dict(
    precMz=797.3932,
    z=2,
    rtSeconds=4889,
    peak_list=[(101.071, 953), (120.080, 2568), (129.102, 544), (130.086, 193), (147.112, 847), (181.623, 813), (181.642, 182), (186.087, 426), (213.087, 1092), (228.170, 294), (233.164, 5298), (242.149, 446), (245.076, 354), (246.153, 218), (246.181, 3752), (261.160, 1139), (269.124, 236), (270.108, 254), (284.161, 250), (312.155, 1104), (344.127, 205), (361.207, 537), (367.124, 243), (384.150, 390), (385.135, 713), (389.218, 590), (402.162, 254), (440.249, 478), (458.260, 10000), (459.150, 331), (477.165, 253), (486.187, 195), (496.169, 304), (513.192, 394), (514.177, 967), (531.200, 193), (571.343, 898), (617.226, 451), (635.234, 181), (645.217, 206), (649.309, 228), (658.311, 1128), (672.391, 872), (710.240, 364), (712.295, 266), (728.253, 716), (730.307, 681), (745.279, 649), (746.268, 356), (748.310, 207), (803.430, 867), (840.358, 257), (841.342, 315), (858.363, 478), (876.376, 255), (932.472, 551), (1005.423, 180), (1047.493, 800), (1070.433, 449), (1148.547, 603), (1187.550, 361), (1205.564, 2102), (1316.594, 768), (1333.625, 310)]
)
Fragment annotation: Imm-Q 101.071; Imm-F 120.080; y1-H2O 129.102; y1-NH3 130.086; y1 147.112; internal QG 186.087; internal PD 213.087; y2-H2O 228.170; a2 233.164; internal IQ 242.149; internal DE 245.076; y2 246.181; b2 261.160; internal PDV 312.155; y3 361.207; b3 389.218; internal QGTD 402.162; y4-H2O 440.249; y4 458.260; internal TDEM 477.165; y5 571.343; y12-H2O²⁺ 658.311; y6 672.391; y7 803.430; y8 932.472; b9-H2O 1005.423; y9 1047.493; y10 1148.547; y11-H2O 1187.550; y11 1205.564; y12-NH3 1316.594; y12 1333.625
Match: FIQGTDEMTIPDVK [99%]
Modifications: none
Error: -2.4 ppm
Matched intensity: 77%
Observed mass: 1592.772 Da
Order not fixed by the main ion series: F1-I2

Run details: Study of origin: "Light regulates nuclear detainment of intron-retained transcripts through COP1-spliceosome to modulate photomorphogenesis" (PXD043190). The sample was taken from Arabidopsis thaliana. The sample: genotype: DCS2 overexpression (YFP tag); treatment: immunoprecipitation bait DCS2 (YFP tag). Peptides were produced with trypsin as the protease. Tandem mass spectra were obtained on Orbitrap Fusion by means of HCD fragmentation.